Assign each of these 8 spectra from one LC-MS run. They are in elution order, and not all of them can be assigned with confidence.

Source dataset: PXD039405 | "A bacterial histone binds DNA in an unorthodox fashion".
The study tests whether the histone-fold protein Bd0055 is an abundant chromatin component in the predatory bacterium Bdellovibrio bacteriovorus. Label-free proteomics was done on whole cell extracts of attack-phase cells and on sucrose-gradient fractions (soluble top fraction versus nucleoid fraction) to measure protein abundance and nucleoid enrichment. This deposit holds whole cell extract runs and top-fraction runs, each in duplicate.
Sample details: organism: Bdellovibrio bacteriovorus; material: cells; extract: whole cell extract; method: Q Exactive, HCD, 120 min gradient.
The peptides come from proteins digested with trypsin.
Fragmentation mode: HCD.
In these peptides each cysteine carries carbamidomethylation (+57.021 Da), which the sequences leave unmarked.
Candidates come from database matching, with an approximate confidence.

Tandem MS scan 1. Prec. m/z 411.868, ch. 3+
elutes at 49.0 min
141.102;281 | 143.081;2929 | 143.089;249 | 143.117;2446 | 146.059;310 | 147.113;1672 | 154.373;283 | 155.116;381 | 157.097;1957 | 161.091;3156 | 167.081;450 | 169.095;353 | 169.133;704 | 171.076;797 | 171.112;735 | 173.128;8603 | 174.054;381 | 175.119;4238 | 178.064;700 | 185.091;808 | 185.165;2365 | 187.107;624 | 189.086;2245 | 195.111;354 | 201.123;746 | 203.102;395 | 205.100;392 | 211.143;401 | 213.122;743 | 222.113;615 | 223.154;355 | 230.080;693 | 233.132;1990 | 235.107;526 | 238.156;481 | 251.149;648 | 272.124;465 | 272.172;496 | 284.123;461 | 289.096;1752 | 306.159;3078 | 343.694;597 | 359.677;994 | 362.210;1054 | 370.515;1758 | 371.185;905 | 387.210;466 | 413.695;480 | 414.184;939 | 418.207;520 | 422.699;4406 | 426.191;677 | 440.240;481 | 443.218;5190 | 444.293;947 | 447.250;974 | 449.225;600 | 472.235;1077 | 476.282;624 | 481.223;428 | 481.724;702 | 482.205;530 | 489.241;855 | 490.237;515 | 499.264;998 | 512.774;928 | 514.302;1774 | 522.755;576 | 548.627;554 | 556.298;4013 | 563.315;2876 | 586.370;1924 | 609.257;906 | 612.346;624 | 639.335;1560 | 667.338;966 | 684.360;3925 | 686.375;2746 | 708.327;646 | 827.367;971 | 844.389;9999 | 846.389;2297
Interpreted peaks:
| m/z | ion |
|---|---|
| 175.119 | y1 |
| 306.159 | y2 |
| 443.218 | y3 |
| 222.113 | y3²⁺ |
| 556.298 | y4 |
| 684.360 | y5 |
| 844.389 | y6 |
| 422.699 | y6²⁺ |
| 472.235 | y7²⁺ |
| 522.755 | y8²⁺ |
| 189.086 | b2 |
| 426.191 | y3-NH3 |
| 667.338 | y5-NH3 |
| 827.367 | y6-NH3 |
| 414.184 | y6-NH3²⁺ |
| 171.076 | b2-H2O |
| 272.124 | b3-H2O |
| 161.091 | a2 |
| 173.128 | internal TV-CO |
| 185.091 | internal TT-H2O |
| 201.123 | internal TV |
| 203.102 | internal TT |
| 223.154 | internal LH-CO |
| 251.149 | internal LH |
| 289.096 | internal CQ |
Sequence: STTVCQLHMR via the M+1 peak (prob. 0.99)
Intensity explained: 53%
Measured neutral mass: 1232.582 Da (M+1 peak)
Stretches of unproven order: S1-T2

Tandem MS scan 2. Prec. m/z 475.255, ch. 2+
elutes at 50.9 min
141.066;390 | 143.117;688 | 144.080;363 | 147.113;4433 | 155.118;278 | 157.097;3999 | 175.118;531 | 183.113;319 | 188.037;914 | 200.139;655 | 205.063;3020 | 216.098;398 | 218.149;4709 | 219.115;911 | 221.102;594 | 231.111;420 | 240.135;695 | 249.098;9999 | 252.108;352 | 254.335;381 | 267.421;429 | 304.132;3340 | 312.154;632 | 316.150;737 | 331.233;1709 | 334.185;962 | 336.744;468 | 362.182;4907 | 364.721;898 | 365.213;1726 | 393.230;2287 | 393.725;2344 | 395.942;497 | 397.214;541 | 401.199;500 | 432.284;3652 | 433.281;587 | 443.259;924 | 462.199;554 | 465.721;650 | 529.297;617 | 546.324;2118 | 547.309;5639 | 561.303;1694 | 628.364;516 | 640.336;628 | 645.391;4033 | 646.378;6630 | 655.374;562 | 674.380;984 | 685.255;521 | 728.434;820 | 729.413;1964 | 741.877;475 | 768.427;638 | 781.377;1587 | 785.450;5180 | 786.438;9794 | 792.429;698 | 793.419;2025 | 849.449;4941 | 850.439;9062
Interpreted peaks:
| m/z | ion |
|---|---|
| 147.113 | y1 |
| 218.149 | y2 |
| 331.233 | y3 |
| 432.284 | y4 |
| 547.309 | y5 |
| 646.378 | y6 |
| 793.419 | y7 |
| 397.214 | y7²⁺ |
| 850.439 | y8 |
| 157.097 | b2 |
| 304.132 | b3 |
| 200.139 | y2-H2O |
| 529.297 | y5-H2O |
| 628.364 | y6-H2O |
| 729.413 | y7-CH4SO |
| 365.213 | y7-CH4SO²⁺ |
| 786.438 | y8-CH4SO |
| 240.135 | b3-CH4SO |
| 443.259 | p-CH4SO²⁺ |
| 316.150 | internal VN[Deamidated]T |
Sequence: VGM[Oxidation]VN[Deamidated]TLAK (prob. 0.99)
Intensity explained: 51%
Source protein: Major outer membrane protein (Bd0427, Q6MQN4)
Location: 234-242
Measured neutral mass: 948.495 Da
Stretches of unproven order: none

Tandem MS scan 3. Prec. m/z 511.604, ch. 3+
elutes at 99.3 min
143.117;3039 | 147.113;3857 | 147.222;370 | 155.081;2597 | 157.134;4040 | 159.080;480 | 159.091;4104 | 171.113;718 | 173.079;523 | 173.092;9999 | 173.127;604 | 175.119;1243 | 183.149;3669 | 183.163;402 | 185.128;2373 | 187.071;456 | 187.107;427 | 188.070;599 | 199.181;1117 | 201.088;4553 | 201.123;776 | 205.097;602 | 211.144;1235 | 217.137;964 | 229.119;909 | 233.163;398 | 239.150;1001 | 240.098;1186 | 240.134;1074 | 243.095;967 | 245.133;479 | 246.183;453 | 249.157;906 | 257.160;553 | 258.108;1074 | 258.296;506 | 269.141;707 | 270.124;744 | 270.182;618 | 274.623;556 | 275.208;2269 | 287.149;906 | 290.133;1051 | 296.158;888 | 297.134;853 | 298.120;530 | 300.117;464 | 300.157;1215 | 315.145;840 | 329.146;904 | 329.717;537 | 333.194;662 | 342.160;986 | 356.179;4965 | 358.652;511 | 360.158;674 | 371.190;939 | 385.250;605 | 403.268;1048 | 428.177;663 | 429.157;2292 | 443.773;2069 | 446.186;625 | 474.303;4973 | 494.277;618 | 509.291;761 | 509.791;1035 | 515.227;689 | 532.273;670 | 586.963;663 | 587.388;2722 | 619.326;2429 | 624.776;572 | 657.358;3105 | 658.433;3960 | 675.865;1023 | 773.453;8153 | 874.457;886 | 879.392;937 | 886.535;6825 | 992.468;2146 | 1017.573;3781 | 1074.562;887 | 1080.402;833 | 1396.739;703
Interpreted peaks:
| m/z | ion |
|---|---|
| 147.113 | y1 |
| 275.208 | y2 |
| 403.268 | y3 |
| 474.303 | y4 |
| 587.388 | y5 |
| 658.433 | y6 |
| 329.717 | y6²⁺ |
| 773.453 | y7 |
| 886.535 | y8 |
| 443.773 | y8²⁺ |
| 1017.573 | y9 |
| 509.291 | y9²⁺ |
| 201.088 | b2 |
| 329.146 | b3 |
| 515.227 | b4 |
| 657.358 | y11-H2O²⁺ |
| 173.092 | a2 |
| 157.134 | internal AL-CO |
| 185.128 | internal AL |
| 187.071 | internal DA |
| 201.123 | internal LD-CO |
| 217.137 | internal ML-CO |
| 229.119 | internal LD |
| 240.098 | internal EQ-H2O |
| 245.133 | internal ML |
| 257.160 | internal QK |
| 258.108 | internal EQ |
| 287.149 | internal QW-CO |
| 300.157 | internal LDA |
| 315.145 | internal QW |
| 360.158 | internal MLD |
| 371.190 | internal DALA |
| 446.186 | internal QWM |
| 159.091 | imm W |
| 509.791 | y9²⁺ isotope |
Sequence: AEQWMLDALAQKK via the M+1 peak (prob. 0.70); else AEQWMIDALAQKK via the M+1 peak (prob. 0.25)
I/L variants: identical fragment masses.
Measured neutral mass: 1531.790 Da (M+1 peak)

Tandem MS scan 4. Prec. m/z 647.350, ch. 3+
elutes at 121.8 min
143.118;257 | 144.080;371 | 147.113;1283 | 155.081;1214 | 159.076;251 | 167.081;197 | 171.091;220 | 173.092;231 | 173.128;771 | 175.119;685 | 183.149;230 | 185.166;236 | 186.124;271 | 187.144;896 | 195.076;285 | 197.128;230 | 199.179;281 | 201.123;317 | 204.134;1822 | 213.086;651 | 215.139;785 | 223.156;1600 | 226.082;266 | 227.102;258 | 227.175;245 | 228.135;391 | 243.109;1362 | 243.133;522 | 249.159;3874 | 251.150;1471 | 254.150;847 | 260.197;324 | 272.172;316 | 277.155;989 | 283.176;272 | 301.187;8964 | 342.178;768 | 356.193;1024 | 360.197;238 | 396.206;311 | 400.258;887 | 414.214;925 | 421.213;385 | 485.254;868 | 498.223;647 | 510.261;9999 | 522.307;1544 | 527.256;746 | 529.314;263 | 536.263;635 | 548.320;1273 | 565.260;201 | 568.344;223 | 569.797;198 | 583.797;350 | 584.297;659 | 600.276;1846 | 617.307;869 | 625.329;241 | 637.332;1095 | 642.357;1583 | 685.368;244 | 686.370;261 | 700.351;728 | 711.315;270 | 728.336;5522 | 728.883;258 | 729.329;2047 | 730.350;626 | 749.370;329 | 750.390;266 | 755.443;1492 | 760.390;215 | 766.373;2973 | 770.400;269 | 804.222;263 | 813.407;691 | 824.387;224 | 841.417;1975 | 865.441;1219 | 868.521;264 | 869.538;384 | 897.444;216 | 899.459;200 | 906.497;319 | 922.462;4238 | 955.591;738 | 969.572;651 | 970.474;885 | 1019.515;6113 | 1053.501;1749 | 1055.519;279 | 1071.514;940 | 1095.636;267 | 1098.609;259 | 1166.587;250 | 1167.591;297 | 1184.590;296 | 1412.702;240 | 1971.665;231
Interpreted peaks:
| m/z | ion |
|---|---|
| 147.113 | y1 |
| 204.134 | y2 |
| 301.187 | y3 |
| 400.258 | y4 |
| 642.357 | y6 |
| 755.443 | y7 |
| 868.521 | y8 |
| 969.572 | y9 |
| 1098.609 | y10 |
| 251.150 | b2 |
| 414.214 | b3 |
| 485.254 | b4 |
| 243.133 | b4²⁺ |
| 600.276 | b5 |
| 728.336 | b6 |
| 841.417 | b7 |
| 421.213 | b7²⁺ |
| 970.474 | b8 |
| 1071.514 | b9 |
| 536.263 | b9²⁺ |
| 1184.590 | b10 |
| 770.400 | b13²⁺ |
| 186.124 | y2-H2O |
| 283.176 | y3-H2O |
| 625.329 | y6-NH3 |
| 396.206 | b3-H2O |
| 711.315 | b6-NH3 |
| 824.387 | b7-NH3 |
| 1053.501 | b9-H2O |
| 527.256 | b9-H2O²⁺ |
| 1166.587 | b10-H2O |
| 1167.591 | b10-NH3 |
| 583.797 | b10-H2O²⁺ |
| 584.297 | b10-NH3²⁺ |
| 223.156 | a2 |
| 155.081 | internal PG |
| 187.144 | internal TL-CO |
| 197.128 | internal VP |
| 199.179 | internal LL-CO |
| 215.139 | internal TL |
| 227.175 | internal LL |
| 228.135 | internal LN |
| 243.109 | internal NQ |
| 249.159 | internal IY-CO |
| 254.150 | internal VPG |
| 277.155 | internal IY |
| 342.178 | internal NQV |
| 356.193 | internal LNQ |
Sequence: HIYADQIETLLNQVPGK via the M+1 peak (prob. 0.99)
Intensity explained: 54%
Source protein: Alpha/beta hydrolase (Bd0393, Q6MQR7)
Location: 82-98
Measured neutral mass: 1939.028 Da (M+1 peak)
Stretches of unproven order: H1-I2, N12-Q13

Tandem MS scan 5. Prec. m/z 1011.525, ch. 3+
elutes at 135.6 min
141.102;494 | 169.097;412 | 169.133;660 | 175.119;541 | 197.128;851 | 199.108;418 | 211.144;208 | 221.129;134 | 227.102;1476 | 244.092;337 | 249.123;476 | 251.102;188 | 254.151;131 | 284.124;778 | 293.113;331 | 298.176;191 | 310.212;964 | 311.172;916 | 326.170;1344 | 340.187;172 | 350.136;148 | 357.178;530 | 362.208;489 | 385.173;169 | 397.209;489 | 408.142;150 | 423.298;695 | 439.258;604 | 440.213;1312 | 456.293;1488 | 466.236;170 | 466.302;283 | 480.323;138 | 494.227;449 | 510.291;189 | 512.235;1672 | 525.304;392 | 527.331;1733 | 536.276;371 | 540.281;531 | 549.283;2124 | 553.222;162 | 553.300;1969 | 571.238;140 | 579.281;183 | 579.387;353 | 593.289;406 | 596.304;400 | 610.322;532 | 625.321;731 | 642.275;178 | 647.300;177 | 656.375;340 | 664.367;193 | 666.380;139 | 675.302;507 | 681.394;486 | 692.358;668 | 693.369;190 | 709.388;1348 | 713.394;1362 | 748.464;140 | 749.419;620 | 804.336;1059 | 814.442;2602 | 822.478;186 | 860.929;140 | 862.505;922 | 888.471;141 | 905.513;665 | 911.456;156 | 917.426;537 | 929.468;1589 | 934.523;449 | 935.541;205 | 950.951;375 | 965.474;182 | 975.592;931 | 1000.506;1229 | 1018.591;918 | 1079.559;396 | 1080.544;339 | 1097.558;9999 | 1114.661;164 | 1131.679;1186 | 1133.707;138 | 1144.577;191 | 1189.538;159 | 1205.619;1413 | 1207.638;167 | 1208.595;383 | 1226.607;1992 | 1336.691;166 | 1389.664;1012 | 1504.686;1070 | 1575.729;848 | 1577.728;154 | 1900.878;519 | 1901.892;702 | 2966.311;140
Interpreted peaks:
| m/z | ion |
|---|---|
| 175.119 | y1 |
| 456.293 | y4 |
| 527.331 | y5 |
| 656.375 | y6 |
| 713.394 | y7 |
| 814.442 | y8 |
| 929.468 | y9 |
| 1000.506 | y10 |
| 1097.558 | y11 |
| 549.283 | y11²⁺ |
| 1226.607 | y12 |
| 1389.664 | y13 |
| 1504.686 | y14 |
| 1575.729 | y15 |
| 1900.878 | y18 |
| 950.951 | y18²⁺ |
| 254.151 | b3 |
| 596.304 | b6 |
| 709.388 | b7 |
| 905.513 | b9 |
| 1018.591 | b10 |
| 1131.679 | b11 |
| 911.456 | y9-H2O |
| 540.281 | y11-H2O²⁺ |
| 1208.595 | y12-H2O |
| 579.281 | b6-NH3 |
| 692.358 | b7-NH3 |
| 681.394 | a7 |
| 141.102 | internal PA-CO |
| 169.097 | internal PA |
| 169.133 | internal VP-CO |
| 197.128 | internal VP |
| 199.108 | internal PE-CO |
| 211.144 | internal LP |
| 227.102 | internal PE |
| 244.092 | internal NE |
| 284.124 | internal PAD |
| 293.113 | internal YE |
| 310.212 | internal LPV |
| 311.172 | internal PVN |
| 326.170 | internal PEV |
| 340.187 | internal ELP |
| 350.136 | internal ADY |
| 357.178 | internal NEL |
| 385.173 | internal PADT |
| 397.209 | internal PEVA |
| 408.142 | internal DYE |
| 423.298 | internal LPVI |
| 439.258 | internal ELPV |
| 440.213 | internal PVNE |
| 512.235 | internal PEVAD |
| 553.300 | internal PVNEL |
| 571.238 | internal PADTGE |
| 675.302 | internal PEVADY |
| 1901.892 | y18 isotope |
Sequence: GVPVNELPVILPEVADYEPADTGEAPLAR via the M+1 peak (prob. 0.99)
Intensity explained: 78%
Source protein: Leucine--tRNA ligase (leuS, Q6MQU3)
Location: 434-462
Measured neutral mass: 3031.553 Da (M+1 peak)
Stretches of unproven order: G1-P3, V4-E6, P8-V9, P12-V14, P26-A28

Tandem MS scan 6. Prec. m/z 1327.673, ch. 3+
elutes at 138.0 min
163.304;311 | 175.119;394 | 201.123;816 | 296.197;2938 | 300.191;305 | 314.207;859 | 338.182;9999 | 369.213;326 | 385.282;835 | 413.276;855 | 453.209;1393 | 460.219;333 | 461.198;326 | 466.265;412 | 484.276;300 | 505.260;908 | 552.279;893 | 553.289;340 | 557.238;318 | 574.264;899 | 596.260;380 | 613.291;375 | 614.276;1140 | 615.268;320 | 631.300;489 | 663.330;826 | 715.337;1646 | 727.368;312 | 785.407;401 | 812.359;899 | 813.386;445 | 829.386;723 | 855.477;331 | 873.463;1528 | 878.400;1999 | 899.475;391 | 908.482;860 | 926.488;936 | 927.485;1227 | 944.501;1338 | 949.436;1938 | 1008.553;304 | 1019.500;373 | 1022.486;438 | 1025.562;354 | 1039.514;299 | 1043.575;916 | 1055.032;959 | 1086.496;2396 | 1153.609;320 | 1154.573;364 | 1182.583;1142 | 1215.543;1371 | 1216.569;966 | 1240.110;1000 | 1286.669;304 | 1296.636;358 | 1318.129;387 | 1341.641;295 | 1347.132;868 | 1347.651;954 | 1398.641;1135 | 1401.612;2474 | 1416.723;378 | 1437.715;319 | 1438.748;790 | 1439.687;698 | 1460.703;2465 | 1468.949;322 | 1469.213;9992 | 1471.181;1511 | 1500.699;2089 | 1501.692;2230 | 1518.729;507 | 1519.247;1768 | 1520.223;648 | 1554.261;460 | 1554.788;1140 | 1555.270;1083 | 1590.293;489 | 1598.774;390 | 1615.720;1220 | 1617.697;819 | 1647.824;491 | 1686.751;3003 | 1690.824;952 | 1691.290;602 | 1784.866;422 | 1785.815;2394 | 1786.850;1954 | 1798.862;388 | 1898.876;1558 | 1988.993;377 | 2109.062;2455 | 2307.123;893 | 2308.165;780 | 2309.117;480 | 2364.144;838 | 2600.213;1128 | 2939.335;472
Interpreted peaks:
| m/z | ion |
|---|---|
| 175.119 | y1 |
| 338.182 | y2 |
| 453.209 | y3 |
| 552.279 | y4 |
| 715.337 | y5 |
| 878.400 | y6 |
| 949.436 | y7 |
| 1086.496 | y8 |
| 1215.543 | y9 |
| 1401.612 | y10 |
| 1500.699 | y11 |
| 1615.720 | y12 |
| 1686.751 | y13 |
| 1785.815 | y14 |
| 1898.876 | y15 |
| 2109.062 | y17 |
| 1055.032 | y17²⁺ |
| 2307.123 | y19 |
| 2364.144 | y20 |
| 1182.583 | y20²⁺ |
| 1296.636 | y22²⁺ |
| 1347.132 | y23²⁺ |
| 1469.213 | y25²⁺ |
| 1518.729 | y26²⁺ |
| 1554.261 | y27²⁺ |
| 201.123 | b2 |
| 314.207 | b3 |
| 413.276 | b4 |
| 873.463 | b9 |
| 944.501 | b10 |
| 1043.575 | b11 |
| 1460.703 | y25-NH3²⁺ |
| 296.197 | b3-H2O |
| 785.407 | b8-NH3 |
| 926.488 | b10-H2O |
| 927.485 | b10-NH3 |
| 1025.562 | b11-H2O |
| 385.282 | a4 |
| 300.191 | internal SLV |
| 460.219 | internal PFTN |
| 574.264 | internal PFTNN |
| 1501.692 | y11 isotope |
Sequence: LSLVSTSNAAVPFTNNGPTPLLVADVWEHAYYVDYR via the M+1 peak (prob. 0.98)
Intensity explained: 67%
Source protein: Superoxide dismutase (B9G79_01500, A0A1Z3N4C7)
Location: 135-170
Measured neutral mass: 3979.997 Da (M+1 peak)
Stretches of unproven order: L1-S2, S5-A9, P12-F13, P18-T19, P20-L21

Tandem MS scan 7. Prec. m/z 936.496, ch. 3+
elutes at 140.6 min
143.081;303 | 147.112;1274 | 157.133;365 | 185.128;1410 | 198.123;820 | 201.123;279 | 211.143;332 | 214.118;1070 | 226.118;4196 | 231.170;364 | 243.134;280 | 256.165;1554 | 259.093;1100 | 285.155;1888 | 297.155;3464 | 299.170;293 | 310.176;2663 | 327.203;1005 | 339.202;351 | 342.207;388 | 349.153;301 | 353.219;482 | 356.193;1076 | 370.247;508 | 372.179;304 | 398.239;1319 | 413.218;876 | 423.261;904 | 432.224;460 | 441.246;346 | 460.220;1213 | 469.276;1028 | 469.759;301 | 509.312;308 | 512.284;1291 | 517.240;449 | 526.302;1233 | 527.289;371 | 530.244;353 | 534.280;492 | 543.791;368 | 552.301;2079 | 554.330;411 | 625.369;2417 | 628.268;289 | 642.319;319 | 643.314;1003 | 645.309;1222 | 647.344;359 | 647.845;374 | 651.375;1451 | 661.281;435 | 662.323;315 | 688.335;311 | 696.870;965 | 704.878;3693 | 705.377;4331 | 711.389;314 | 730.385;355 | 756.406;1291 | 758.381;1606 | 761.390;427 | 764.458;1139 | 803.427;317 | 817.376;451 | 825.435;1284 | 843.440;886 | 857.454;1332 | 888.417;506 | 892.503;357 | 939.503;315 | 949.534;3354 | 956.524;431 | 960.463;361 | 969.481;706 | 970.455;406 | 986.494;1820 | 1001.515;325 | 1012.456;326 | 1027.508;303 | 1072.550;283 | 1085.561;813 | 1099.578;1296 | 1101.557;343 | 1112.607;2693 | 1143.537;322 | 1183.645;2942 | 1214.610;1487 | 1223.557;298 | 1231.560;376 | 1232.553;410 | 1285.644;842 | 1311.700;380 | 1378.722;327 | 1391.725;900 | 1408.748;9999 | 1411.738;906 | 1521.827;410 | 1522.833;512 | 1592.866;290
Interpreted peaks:
| m/z | ion |
|---|---|
| 147.112 | y1 |
| 310.176 | y2 |
| 423.261 | y3 |
| 552.301 | y4 |
| 651.375 | y5 |
| 764.458 | y6 |
| 892.503 | y7 |
| 949.534 | y8 |
| 1112.607 | y9 |
| 1183.645 | y10 |
| 1311.700 | y11 |
| 1408.748 | y12 |
| 704.878 | y12²⁺ |
| 1521.827 | y13 |
| 1592.866 | y14 |
| 185.128 | b2 |
| 256.165 | b3 |
| 327.203 | b4 |
| 398.239 | b5 |
| 469.276 | b6 |
| 526.302 | b7 |
| 625.369 | b8 |
| 756.406 | b9 |
| 843.440 | b10 |
| 956.524 | b11 |
| 1085.561 | b12 |
| 1214.610 | b13 |
| 1285.644 | b14 |
| 647.344 | y11-H2O²⁺ |
| 647.845 | y11-NH3²⁺ |
| 1391.725 | y12-NH3 |
| 825.435 | b10-H2O |
| 157.133 | a2 |
| 370.247 | a5 |
| 143.081 | internal AA |
| 198.123 | internal PQ-CO |
| 201.123 | internal SL |
| 211.143 | internal LP |
| 214.118 | internal AAA |
| 226.118 | internal PQ |
| 243.134 | internal LE |
| 259.093 | internal EE |
| 285.155 | internal AAAA |
| 297.155 | internal PQA |
| 299.170 | internal GQL |
| 339.202 | internal LPQ |
| 349.153 | internal YGQ |
| 372.179 | internal LEE |
| 460.220 | internal PQAY |
| 517.240 | internal PQAYG |
| 705.377 | y12²⁺ isotope |
| 1522.833 | y13 isotope |
Sequence: IAAAAAGVMSLEEALPQAYGQLVEIYK via the M+1 peak (prob. 0.99)
Intensity explained: 73%
Source protein: Pyruvate, phosphate dikinase (ppdK, Q6MNT6)
Location: 313-339
Measured neutral mass: 2806.466 Da (M+1 peak)
Stretches of unproven order: I1-A2

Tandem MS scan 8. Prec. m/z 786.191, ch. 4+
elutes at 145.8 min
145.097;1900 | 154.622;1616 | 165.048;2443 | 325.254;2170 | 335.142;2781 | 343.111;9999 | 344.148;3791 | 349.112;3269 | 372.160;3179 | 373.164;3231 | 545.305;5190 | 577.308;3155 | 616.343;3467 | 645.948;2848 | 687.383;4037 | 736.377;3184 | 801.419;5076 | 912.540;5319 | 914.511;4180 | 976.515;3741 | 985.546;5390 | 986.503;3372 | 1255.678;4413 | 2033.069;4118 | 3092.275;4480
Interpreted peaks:
| m/z | ion |
|---|---|
| 545.305 | y5 |
| 616.343 | y6 |
| 687.383 | y7 |
| 801.419 | y8 |
| 914.511 | y9 |
| 985.546 | y10 |
| 912.540 | b8 |
| 1255.678 | b11 |
| 344.148 | internal IDD |
Sequence: KIEEIISVIDDIAFQTNLLALNAAVEAAR via the M+1 peak (prob. 0.85)
Intensity explained: 42%
Measured neutral mass: 3140.735 Da (M+1 peak)
Stretches of unproven order: K1-V8, I9-D11, I12-L19, V25-R29